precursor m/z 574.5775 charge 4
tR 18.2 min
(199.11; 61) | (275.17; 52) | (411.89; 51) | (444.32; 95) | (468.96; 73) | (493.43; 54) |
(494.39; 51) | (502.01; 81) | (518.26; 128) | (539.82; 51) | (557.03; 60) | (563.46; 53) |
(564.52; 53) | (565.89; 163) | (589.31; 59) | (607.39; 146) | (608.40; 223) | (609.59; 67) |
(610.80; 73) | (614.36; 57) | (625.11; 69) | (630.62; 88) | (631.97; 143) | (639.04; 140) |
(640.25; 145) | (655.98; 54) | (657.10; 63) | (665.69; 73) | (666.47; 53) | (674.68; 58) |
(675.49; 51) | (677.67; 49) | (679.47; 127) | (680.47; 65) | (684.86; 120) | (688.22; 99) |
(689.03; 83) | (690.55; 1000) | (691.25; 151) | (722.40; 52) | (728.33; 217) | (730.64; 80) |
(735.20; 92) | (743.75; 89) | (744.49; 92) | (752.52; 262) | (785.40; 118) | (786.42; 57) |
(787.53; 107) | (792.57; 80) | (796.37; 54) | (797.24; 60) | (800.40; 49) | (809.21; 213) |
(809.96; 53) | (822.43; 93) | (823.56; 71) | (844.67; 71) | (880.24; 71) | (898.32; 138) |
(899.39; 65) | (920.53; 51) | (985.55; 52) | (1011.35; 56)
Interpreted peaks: 275.17 is y2 | 608.40 is y5 | 679.47 is y6 | 691.25 is y12²⁺ | 735.20 is y13²⁺ | 690.55 is y18³⁺ | 728.33 is y19³⁺ | 631.97 is b11²⁺ | 688.22 is b12²⁺ | 752.52 is b13²⁺ | 502.01 is b13³⁺ | 809.21 is b14²⁺ | 844.67 is b15²⁺ | 880.24 is b16²⁺ | 199.11 is a2 | 609.59 is y5 iso1 | 680.47 is y6 iso1
Candidates, best first:
1. IITKEKNSYNAIQLAAFDKK 99%
Elemental formula: C104H171N27O31 | Theoretical neutral mass: 2294.2634 Da | Intensity explained: 45% | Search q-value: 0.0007 | Organism: Mesomycoplasma hyopneumoniae | Measured neutral mass: 2294.281 Da

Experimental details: The study covers Mesomycoplasma hyopneumoniae J and Mesomycoplasma hyopneumoniae 7448. The sample: strain: 7448; treatment: control (no stress). The proteins underwent trypsin digestion. Instrument used: LTQ Orbitrap Elite. Fragmentation used: CID. MS2 resolution: low (0.5 m/z tolerance).